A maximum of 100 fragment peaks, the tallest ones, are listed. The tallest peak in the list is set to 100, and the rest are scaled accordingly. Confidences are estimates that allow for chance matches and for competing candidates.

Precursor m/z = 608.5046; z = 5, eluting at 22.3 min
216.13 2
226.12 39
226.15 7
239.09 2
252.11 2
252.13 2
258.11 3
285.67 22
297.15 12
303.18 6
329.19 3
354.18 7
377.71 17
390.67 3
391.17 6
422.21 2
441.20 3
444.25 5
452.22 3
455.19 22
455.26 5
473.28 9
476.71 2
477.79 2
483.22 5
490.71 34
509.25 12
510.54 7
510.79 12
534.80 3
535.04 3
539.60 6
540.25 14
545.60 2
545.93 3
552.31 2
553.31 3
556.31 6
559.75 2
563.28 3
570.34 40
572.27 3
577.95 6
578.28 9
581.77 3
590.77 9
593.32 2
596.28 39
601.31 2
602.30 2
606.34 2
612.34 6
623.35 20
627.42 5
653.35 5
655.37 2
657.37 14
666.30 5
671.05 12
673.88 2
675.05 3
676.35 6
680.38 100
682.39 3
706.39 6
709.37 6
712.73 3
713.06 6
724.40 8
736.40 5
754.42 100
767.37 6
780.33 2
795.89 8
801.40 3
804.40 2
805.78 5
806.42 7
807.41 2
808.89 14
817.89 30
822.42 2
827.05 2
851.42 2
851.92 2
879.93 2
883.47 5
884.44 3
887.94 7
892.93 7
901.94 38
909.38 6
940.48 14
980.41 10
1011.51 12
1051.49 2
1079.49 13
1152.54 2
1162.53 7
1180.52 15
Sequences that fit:
* HRGEGENEAVTPKGATPAPQAGEPSPGLGAR	99%
PTMs: none
Molecular formula: C127H204N42O45
Matched intensity: 60%
Protein match: Reticulon-1 (RTN1, Q16799)
Observed mass: 3037.487 Da
Residues the ladder does not order: H1-E6, P12-A15, P19-Q20, G27-L28, G29-R31
Interpreted peaks:
int. PQ 226.12
int. PK 226.15
int. AGE 258.11
y6++ 285.67
int. APQ 297.15
y3 303.18
y7++ 329.19
int. PQAG 354.18
y8++ 377.71
b7++ 390.67
b8++ 455.19
int. PKGAT 455.26
y5 473.28
int. PQAGE 483.22
b9++ 490.71
b10++ 540.25
b16+++ 545.60
b16+++ M+1 545.93
int. PKGATP 552.31
y6-NH3 553.31
y6 570.34
b17+++ 577.95
b11-H2O++ 581.77
b11++ 590.77
y7 657.37
b6 666.30
y8-H2O 736.40
y8 754.42
b15++ 767.37
b7 780.33
b16-H2O++ 808.89
b16++ 817.89
y9 883.47
b18-H2O++ 892.93
b18++ 901.94
b8 909.38
y10 940.48
b9 980.41
y11 1011.51
a10 1051.49
b10 1079.49
a11 1152.54
b11-H2O 1162.53
b11 1180.52

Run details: Organism(s): Homo sapiens. Sample details: clinical group: rheumatoid arthritis; material: CD14+ monocytes; method: LC-MS/MS Q Exactive. Protease for the digest: trypsin. Frag. method: HCD.